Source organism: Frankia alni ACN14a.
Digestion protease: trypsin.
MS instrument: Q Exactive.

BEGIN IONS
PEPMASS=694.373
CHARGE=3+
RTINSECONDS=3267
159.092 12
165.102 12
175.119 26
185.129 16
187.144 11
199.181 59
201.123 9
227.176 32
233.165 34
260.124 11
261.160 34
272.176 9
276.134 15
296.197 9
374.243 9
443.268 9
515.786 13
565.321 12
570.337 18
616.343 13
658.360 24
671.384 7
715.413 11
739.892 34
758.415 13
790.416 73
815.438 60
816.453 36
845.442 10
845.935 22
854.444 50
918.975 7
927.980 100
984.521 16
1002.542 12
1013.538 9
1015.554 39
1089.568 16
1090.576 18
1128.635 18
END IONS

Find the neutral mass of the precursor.
Taking the proton mass 1.00728 off the m/z and then multiplying by 3 gives 2080.097 Da.

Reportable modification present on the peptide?
No.

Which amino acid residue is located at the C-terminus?
R (arginine).

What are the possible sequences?
LLFQTYWVGSREEILAR (prob. 90%)

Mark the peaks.
y15 2+ (927.980), y13 2+ (790.416), a2 (199.181), y14 2+ (854.444), y12 2+ (739.892), b2 (227.176), y1 (175.119), y11 2+ (658.360), y14-NH3 2+ (845.935), b9-H2O (1090.576), internal LA (185.129), y16 2+ (984.521), internal FQ (276.134), y9 2+ (515.786), y10 2+ (565.321), immonium W (159.092), y14-H2O 2+ (845.442), y9-NH3 (1013.538), b3 (374.243), y15-H2O 2+ (918.975)
Further peaks fit a co-eluting peptide: LFLSLGSTPIANR [z=2] - b2 (261.160), y5 (570.337), y6 (671.384), y7 (758.415), y8 (815.438), y10 (1015.554), y11 (1128.635)